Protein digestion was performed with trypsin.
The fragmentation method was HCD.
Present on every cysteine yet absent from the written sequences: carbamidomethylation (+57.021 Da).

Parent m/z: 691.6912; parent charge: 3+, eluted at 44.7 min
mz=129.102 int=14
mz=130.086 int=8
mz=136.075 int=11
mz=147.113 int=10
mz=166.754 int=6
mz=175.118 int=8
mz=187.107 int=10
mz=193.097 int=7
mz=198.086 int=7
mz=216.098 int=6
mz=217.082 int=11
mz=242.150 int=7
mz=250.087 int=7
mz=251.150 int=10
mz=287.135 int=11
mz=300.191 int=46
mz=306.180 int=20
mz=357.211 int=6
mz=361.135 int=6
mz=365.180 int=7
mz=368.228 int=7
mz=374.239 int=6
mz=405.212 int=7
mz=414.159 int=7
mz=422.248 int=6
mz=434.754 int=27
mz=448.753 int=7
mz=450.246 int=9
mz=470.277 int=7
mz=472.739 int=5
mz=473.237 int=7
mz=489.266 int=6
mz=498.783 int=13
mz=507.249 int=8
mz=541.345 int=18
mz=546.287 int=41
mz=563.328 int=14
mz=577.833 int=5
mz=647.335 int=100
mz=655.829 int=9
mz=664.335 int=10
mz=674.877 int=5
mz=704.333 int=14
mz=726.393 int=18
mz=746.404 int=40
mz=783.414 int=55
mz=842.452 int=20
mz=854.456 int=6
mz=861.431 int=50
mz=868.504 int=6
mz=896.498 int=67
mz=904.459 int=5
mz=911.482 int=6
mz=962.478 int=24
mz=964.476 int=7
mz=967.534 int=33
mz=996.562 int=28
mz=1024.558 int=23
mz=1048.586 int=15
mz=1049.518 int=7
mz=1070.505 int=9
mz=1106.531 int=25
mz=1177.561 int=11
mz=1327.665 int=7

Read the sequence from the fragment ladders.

The precursor ion at m/z 691.6912 carries charge 3+, so its neutral mass is 2072.052 Da.

y-ion series, C-terminus onward, starting at 19.018 (water plus a proton):
y1 147.113: +128.095 = K
y3 374.239: +227.126 = a gap that could be A + R, or L/I + N, or Q + V
y4 489.266: +115.027 = D
y5 546.287: +57.021 = G
y6 647.335: +101.048 = T
y7 746.404: +99.069 = V
y8 861.431: +115.027 = a mass that would fit D
y9 962.478: +101.047 = T
y10 1049.518: +87.040 = S
y11 1106.531: +57.013 = G
y12 1177.561: +71.030 = A
Beyond the last y ion, up to the whole peptide (MH+): 895.50 = a gap, left open

The b ladder begins at 1.007 (a proton) and is read from the N-terminus:
b 242.150: +241.143 = a gap that could be L/I + Q
b 450.246: +208.096 = a gap that could be A + H
b 563.328: +113.082 = L/I
b 726.393: +163.065 = Y
b 783.414: +57.021 = G
b 896.498: +113.084 = L/I
b 967.534: +71.036 = A
b 1024.558: +57.024 = G
b 1327.665: +303.107 = a gap, left open

Together the steps give {241.143}{208.096}LYGLAGST{115.027}VTGD{227.126}K, with each open stretch written as its mass. L stands for leucine or isoleucine, which have the same mass.

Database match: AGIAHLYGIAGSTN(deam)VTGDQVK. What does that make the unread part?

AGI accounts for the 241.143 gap (calc. 241.143).
AH accounts for the 208.096 gap (calc. 208.096).
N(deam) accounts for the 115.027 gap (calc. 115.027).
QV accounts for the 227.126 gap (calc. 227.127).
Peptide mass: 2072.054 Da (calculated).

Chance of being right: 0.99
Marked peaks: [(129.102, "y_1-18"), (130.086, "y_1-17"), (136.075, "imm Y"), (147.113, "y_1"), (198.086, "AGS-18 internal"), (216.098, "AGS internal"), (217.082, "TN(deam) internal"), (242.150, "b_3"), (251.150, "HL internal"), (357.211, "y_3-17"), (361.135, "GSTN(deam) internal"), (374.239, "y_3"), (405.212, "YGIA internal"), (422.248, "a_5"), (448.753, "b_9(2+)"), (450.246, "b_5"), (472.739, "y_9-18(2+)"), (489.266, "y_4"), (546.287, "y_5"), (563.328, "b_6"), (647.335, "y_6"), (664.335, "b_14(2+)"), (726.393, "b_7"), (746.404, "y_7"), (783.414, "b_8"), (861.431, "y_8"), (868.504, "a_9"), (896.498, "b_9"), (962.478, "y_9"), (967.534, "b_10"), (996.562, "a_11"), (1024.558, "b_11"), (1049.518, "y_10"), (1106.531, "y_11"), (1177.561, "y_12"), (1327.665, "b_14")]